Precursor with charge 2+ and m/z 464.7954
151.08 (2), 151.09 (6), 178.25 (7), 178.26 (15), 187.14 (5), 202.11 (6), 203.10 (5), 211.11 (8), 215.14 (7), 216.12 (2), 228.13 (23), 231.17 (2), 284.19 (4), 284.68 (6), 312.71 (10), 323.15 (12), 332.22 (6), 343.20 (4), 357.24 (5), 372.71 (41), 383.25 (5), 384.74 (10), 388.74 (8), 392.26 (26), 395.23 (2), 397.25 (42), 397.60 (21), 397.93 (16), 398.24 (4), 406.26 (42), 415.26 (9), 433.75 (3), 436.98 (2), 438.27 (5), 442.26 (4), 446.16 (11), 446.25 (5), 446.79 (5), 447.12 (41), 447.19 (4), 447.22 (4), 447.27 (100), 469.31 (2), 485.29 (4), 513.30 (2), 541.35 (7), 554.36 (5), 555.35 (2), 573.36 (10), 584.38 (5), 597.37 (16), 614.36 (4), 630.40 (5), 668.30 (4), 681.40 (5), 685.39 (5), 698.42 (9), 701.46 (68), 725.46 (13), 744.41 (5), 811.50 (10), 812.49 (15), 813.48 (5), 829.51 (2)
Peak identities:
| m/z | ion |
|---|---|
| 231.17 | y2 |
| 332.22 | y3 |
| 573.36 | y5 |
| 701.46 | y6 |
| 829.51 | y7 |
| 415.26 | y7^2 |
| 228.13 | b2 |
| 469.31 | b4 |
| 597.37 | b5 |
| 698.42 | b6 |
| 811.50 | b7 |
| 406.26 | b7^2 |
| 442.26 | y4-H2O |
| 555.35 | y5-H2O |
| 812.49 | y7-NH3 |
| 211.11 | b2-NH3 |
| 397.25 | b7-H2O^2 |
| 343.20 | LQT internal |
Match: VQKLQTLV
ID confidence: secure, 99%
Competing matches: nothing close
Molecular formula: C42H77N11O12; Calculated mass: 927.5753 Da; Mass error: +1.0 ppm; Cleavages seen: 7 of 7; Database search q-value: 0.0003; Neutral mass: 927.576 Da; Stretches of unproven order: none

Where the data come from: The specimen is from Homo sapiens. Experimental condition: material: brain tumor tissue; clinical group: medulloblastoma; extract: HLA class I immunoprecipitation (W6/32). Enzyme field: none; sample not digested. Data were collected with CID fragmentation on Orbitrap Fusion Lumos.